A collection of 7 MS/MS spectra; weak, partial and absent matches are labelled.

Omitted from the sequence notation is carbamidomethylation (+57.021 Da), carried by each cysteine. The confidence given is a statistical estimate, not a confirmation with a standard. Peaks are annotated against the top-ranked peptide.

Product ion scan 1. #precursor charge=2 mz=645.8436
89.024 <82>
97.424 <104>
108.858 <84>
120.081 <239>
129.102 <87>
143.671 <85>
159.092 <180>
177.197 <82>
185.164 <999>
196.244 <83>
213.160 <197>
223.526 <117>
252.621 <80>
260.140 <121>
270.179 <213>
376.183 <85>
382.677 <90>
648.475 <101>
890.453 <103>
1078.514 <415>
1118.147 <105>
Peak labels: 129.10 y1-18, 185.16 a2, 213.16 b2, 270.18 b3, 890.45 y8, 1078.51 y10
First choice: LVGMDMVEVGLK - 0.90
Protein match: Putative agmatinase (NVIE_016870, A0A060HS16)
Location: 236-247
Residues the ladder does not order: L1-V2, D5-K12

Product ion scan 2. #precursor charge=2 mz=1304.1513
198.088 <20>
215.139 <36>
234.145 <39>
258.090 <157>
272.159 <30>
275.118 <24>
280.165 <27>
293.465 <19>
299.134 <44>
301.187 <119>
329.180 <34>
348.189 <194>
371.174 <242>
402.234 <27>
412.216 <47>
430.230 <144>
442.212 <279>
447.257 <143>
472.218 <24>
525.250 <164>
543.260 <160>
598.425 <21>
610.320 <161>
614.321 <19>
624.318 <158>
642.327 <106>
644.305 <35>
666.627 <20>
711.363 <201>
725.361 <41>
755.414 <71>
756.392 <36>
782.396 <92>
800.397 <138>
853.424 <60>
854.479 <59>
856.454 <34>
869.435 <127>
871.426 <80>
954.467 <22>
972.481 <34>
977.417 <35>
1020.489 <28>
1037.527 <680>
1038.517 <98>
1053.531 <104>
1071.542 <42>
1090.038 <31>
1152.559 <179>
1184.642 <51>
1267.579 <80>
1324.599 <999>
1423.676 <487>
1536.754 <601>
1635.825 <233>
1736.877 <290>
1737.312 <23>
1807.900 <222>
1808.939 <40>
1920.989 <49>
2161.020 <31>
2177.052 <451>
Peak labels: 198.09 b3-18, 215.14 int(IT), 234.15 y2, 258.09 int(PC), 272.16 int(GIT), 301.19 a4, 329.18 b4, 348.19 y3, 371.17 int(PCL), 402.23 a5, 412.22 b5-18, 430.23 b5, 442.21 int(PCLA), 447.26 y4, 472.22 int(ITPC), 543.26 int(PCLAT), 610.32 y5, 642.33 int(PCLATV), 711.36 y6, 782.40 y7, 800.40 b8, 853.42 b9-18, 869.44 y8, 871.43 b9, 954.47 b10-18, 972.48 b10, 1020.49 y10-17, 1037.53 y10, 1053.53 b11-18, 1071.54 b11, 1152.56 y11, 1184.64 b12, 1267.58 y12, 1324.60 y13, 1423.68 y14, 1536.75 y15, 1635.83 y16, 1736.88 y17, 1807.90 y18, 1920.99 y19, 2161.02 b22
First choice: ASGITPCLATVLVGDDPASATYVNSK - 0.99
Protein match: Bifunctional protein FolD (folD, A0A060HIF3)
Location: 28-53
Residues the ladder does not order: A1-I4, P6-C7, P17-A18, S25-K26

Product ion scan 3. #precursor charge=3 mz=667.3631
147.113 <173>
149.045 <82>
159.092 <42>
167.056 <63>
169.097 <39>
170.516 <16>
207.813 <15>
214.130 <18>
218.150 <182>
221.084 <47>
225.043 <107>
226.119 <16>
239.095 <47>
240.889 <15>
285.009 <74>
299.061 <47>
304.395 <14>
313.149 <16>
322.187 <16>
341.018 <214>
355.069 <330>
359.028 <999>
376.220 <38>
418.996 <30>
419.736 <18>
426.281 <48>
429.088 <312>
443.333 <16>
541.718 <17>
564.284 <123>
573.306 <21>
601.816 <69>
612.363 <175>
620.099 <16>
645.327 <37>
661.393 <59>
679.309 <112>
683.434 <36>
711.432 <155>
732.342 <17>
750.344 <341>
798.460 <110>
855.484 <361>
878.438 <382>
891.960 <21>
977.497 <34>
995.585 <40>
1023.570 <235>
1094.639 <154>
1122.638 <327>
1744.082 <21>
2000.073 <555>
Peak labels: 147.11 y1, 159.09 W immonium, 169.10 int(PA), 214.13 b2, 218.15 y2, 226.12 int(GPA), 313.15 int(SGPA), 376.22 y4, 419.74 b8-17(2+), 426.28 b4, 564.28 y6, 573.31 y12(2+), 601.82 y13(2+), 612.36 b5, 645.33 y14(2+), 661.39 b13(2+), 679.31 y7, 683.43 a6, 711.43 b6, 732.34 y8-18, 750.34 y8, 798.46 b7, 855.48 b8, 878.44 y9, 891.96 b18(2+), 977.50 y10, 995.59 a10, 1023.57 b10, 1122.64 b11, 2000.07 p
First choice: GRIVWVSGPAVKADGMSAAK - 0.99
Protein match: A-type ATP synthase subunit A (atpA, A0A060HN08)
Location: 5-24
Residues the ladder does not order: G1-R2, I3-V4, P9-A10, G15-M16, S17-A18

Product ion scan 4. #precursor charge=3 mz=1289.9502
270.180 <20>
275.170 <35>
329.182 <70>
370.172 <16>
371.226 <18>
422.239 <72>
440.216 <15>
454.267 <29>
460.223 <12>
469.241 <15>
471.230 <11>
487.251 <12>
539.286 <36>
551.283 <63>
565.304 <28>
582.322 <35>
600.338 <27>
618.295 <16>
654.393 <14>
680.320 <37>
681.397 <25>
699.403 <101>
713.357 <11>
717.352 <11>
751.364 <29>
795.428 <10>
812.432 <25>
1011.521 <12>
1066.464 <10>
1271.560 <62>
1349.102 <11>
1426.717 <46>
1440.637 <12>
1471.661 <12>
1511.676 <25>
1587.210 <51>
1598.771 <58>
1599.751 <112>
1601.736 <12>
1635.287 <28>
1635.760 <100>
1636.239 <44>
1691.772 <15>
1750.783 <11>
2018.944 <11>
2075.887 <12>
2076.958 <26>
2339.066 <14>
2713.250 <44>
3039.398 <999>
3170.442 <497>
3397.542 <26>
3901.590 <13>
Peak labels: 270.18 b3, 275.17 y3, 329.18 int(TQV), 371.23 b4, 422.24 y4, 440.22 int(PVEN), 454.27 b5-18, 460.22 int(TQVM), 539.29 int(PVENV), 551.28 y5, 582.32 b6-18, 600.34 b6, 680.32 y6, 681.40 b7-18, 699.40 b7, 751.36 y7, 812.43 b8-18, 1011.52 y9, 1426.72 y12, 1598.77 y14, 2018.94 y18, 2713.25 y24
First choice: VLGTTQVMPVENVYNFGGFTDGDRCVFLAEEFGAK - 0.90
Protein match: 6-hydroxymethyl-7,8-dihydropterin pyrophosphokinase (mptE, A0A060HSY3)
Location: 141-175
Residues the ladder does not order: V1-G3, T5-Q6, M8-E11, N12-G17, G18-D21, G22-D23, R24-V26, F27-L28, G33-K35

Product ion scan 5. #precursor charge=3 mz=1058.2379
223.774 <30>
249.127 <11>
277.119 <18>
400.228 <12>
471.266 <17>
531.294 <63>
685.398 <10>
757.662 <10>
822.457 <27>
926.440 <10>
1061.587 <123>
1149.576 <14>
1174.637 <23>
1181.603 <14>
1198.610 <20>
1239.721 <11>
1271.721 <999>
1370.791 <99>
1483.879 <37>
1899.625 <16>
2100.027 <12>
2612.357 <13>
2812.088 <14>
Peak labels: 277.12 int(FE), 400.23 y3, 471.27 y4, 531.29 y10(2+), 685.40 b6, 822.46 y7, 926.44 b8-17, 1061.59 y10, 1181.60 b11-17, 1198.61 b11, 1271.72 y12, 1370.79 y13, 1483.88 y14
First choice: QSLDKLEELAAFESQLVPLPAAHTLAPQR - 0.90
Protein match: Helicase HerA central domain-containing protein (NVIE_021920, A0A060HLW7)
Location: 567-595
Residues the ladder does not order: Q1-L6, E7-A11, F12-Q15, P18-L19, P20-A22, H23-L25, P27-R29

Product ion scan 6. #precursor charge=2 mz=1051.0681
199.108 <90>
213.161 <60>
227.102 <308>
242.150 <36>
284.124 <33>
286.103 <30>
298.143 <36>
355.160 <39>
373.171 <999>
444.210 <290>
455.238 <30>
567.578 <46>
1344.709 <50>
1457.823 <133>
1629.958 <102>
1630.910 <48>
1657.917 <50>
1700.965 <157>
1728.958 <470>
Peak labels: 199.11 int(PE-28), 213.16 int(LV), 227.10 int(PE), 242.15 b3, 284.12 int(PEG), 355.16 y4-18, 373.17 y4, 444.21 y5, 1344.71 b14, 1457.82 b15, 1657.92 b17, 1700.97 a18, 1728.96 b18
First choice: IAGLFSSGRGDLVAISIAPEGA - 0.60

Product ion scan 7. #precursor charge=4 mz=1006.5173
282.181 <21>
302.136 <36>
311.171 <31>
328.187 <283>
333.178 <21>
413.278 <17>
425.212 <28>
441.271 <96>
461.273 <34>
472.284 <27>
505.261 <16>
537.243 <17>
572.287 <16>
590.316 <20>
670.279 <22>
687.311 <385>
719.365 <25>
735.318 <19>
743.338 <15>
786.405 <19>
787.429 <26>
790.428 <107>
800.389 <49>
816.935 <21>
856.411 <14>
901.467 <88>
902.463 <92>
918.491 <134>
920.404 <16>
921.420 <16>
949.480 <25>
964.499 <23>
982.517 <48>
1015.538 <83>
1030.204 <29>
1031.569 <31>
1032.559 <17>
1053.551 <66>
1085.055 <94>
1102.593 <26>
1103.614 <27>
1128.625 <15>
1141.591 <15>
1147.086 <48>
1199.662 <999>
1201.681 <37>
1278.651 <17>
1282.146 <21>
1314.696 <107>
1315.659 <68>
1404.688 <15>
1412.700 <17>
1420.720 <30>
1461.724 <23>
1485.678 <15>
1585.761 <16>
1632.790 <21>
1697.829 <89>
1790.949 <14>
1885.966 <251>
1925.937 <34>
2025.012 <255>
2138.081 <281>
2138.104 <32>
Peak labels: 282.18 int(PAI), 311.17 int(PGVG), 328.19 b3, 333.18 y3, 413.28 a4, 425.21 int(PGVGN), 441.27 b4, 461.27 y4, 572.29 int(PGVGNF), 590.32 y5, 719.37 b6, 790.43 y7, 901.47 y25(3+), 918.49 y8, 1031.57 y9, 1199.66 y11, 1314.70 y12, 1412.70 b25(2+), 1885.97 y18, 1925.94 b16, 2025.01 b17, 2138.08 b18
First choice: VDIIYDMKDLDRYDGLVLPGVGNFDPAIQSIEKDAK - 0.90
Protein match: Imidazole glycerol phosphate synthase subunit HisH (hisH, A0A060HMA7)
Location: 29-64
Residues the ladder does not order: V1-I3, Y5-D6, M7-D11, R12-L16, P19-F24, P26-A27, S30-I31, D34-K36

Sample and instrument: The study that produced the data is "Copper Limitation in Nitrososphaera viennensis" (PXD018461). Sample: Nitrososphaera viennensis EN76. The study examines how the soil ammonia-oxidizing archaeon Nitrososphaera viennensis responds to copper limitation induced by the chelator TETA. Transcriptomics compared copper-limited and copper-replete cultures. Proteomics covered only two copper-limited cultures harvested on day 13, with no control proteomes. Biomass filtered, bead-beating lysis, TRIzol protein extraction, methanol/acetone wash, in-solution Lys-C/trypsin digestion, desalting; 0.5 µg peptides on EASY-Spray C18, label-free DDA HCD on Q Exactive Plus. The protease used was trypsin. MS/MS acquired on Q Exactive Plus. Processing: isotope clusters collapsed and converted to charge 1; other peaks left as measured.